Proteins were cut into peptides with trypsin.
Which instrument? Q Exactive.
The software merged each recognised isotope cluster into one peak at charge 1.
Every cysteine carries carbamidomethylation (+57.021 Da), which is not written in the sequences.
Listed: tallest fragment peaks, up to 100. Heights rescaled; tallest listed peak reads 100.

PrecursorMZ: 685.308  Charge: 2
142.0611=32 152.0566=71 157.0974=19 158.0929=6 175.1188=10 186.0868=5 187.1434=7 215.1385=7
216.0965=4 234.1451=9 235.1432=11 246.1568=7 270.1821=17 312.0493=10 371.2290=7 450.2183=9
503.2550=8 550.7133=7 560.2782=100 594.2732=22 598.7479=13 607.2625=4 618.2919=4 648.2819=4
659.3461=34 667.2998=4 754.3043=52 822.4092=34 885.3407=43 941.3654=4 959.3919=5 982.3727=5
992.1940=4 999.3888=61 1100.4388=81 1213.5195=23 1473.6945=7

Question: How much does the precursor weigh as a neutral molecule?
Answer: 1368.601 Da; that is (m/z − 1.00728) times 2.

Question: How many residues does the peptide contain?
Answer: It contains 13 residues.

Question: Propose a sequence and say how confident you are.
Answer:
- GVLTNMCGSSESK | 99%

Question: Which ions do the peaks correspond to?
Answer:
b2 157.0974
internal-LT-CO 187.1434
internal-LT 215.1385
internal-TN 216.0965
y2 234.1451
b3 270.1821
b4 371.2290
y4 450.2183
y6 594.2732
y11-NH3++ 598.7479
y11++ 607.2625
y12-NH3++ 648.2819
y7 754.3043
y8 885.3407
y9 999.3888
y10 1100.4388
y11 1213.5195